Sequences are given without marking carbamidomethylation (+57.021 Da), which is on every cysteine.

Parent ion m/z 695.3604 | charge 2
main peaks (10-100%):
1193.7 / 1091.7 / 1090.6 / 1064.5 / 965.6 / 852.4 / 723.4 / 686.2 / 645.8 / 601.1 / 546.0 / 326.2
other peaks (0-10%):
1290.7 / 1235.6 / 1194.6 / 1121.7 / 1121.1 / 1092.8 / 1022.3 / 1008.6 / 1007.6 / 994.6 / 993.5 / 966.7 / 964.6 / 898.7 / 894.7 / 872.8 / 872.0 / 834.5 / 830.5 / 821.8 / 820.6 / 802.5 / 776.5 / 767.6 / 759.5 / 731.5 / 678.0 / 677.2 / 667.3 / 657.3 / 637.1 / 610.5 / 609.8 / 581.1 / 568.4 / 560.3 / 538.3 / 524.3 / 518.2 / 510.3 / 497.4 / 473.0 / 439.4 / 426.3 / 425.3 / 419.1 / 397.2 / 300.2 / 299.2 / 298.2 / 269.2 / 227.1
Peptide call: VPEVLEYYQNK[+8.0142] 0.99
Mods: a heavy SILAC label on K11
Elemental formula: C58[13C]6H96N12[15N]2O20
Calculated mass: 1388.7067 Da
Observed mass: 1388.706 Da
Order taken from the database: none
What each peak is: {"269.2": "y2", "298.2": "a3", "326.2": "b3", "425.3": "b4", "510.3": "a5", "538.3": "b5", "560.3": "y4", "645.8": "y10++", "667.3": "b6", "686.2": "p-H2O++", "723.4": "y5", "802.5": "a7", "830.5": "b7", "834.5": "y6-H2O", "852.4": "y6", "965.6": "y7", "966.7": "y7 isotope", "993.5": "b8", "994.6": "b8 isotope", "1064.5": "y8", "1193.7": "y9", "1194.6": "y9 isotope", "1235.6": "b10", "1290.7": "y10"}

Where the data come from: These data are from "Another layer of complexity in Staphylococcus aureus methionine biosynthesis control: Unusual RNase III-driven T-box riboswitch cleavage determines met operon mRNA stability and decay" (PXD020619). Sample: Staphylococcus aureus subsp. aureus str. Newman. Peptides were produced with trypsin as the protease. Expect fragment mass errors of up to 0.5 m/z.